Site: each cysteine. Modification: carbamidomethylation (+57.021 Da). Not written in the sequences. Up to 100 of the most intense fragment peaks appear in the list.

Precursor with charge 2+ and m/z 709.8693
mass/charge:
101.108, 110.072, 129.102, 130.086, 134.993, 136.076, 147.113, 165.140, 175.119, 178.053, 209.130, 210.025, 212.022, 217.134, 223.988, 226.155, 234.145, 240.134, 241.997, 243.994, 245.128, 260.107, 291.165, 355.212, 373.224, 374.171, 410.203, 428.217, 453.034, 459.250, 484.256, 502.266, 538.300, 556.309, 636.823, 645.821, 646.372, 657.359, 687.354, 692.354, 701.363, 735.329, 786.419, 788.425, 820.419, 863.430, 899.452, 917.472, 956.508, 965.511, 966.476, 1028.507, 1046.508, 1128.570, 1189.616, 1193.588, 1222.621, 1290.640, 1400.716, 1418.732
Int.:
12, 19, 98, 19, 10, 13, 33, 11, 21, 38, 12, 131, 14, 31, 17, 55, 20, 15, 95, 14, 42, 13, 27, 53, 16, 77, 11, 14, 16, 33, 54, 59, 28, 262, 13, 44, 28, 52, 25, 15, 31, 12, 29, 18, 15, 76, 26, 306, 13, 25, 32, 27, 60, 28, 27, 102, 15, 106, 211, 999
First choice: KPFEPYTPPAGSK (99%)
Monoisotopic mass: 1417.7242 Da
Explained intensity: 77%
Backbone bonds with an ion: 11 of 12
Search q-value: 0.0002
Species: Acanthamoeba castellanii
Observed mass: 1417.724 Da
Residues the ladder does not order: P9-A10
Marked peaks: 101.108: a(1), 129.102: y(1)-H2O, 130.086: y(1)-NH3, 136.076: immonium Y, 147.113: y(1), 209.130: b(2)-NH3, 217.134: int. PF-CO, 226.155: b(2), 234.145: y(2), 245.128: int. PF, 291.165: y(3), 355.212: b(3)-H2O, 373.224: b(3), 374.171: int. PFE, 410.203: int. PPAGS, 459.250: y(5), 484.256: b(4)-H2O, 502.266: b(4), 538.300: y(6)-H2O, 556.309: y(6), 636.823: b(12)++, 645.821: y(12)++, 657.359: y(7), 701.363: precursor-NH3++, 735.329: int. PFEPYT, 820.419: y(8), 863.430: b(7), 899.452: y(9)-H2O, 917.472: y(9), 1028.507: y(10)-H2O, 1046.508: y(10), 1128.570: b(10), 1193.588: y(11), 1290.640: y(12), 1418.732: precursor

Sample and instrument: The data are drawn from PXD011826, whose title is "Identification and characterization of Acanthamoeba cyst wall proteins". The material is from Acanthamoeba castellanii str. Neff. Recorded for this sample: strain: Neff; material: purified mature cyst walls. Protease for the digest: trypsin.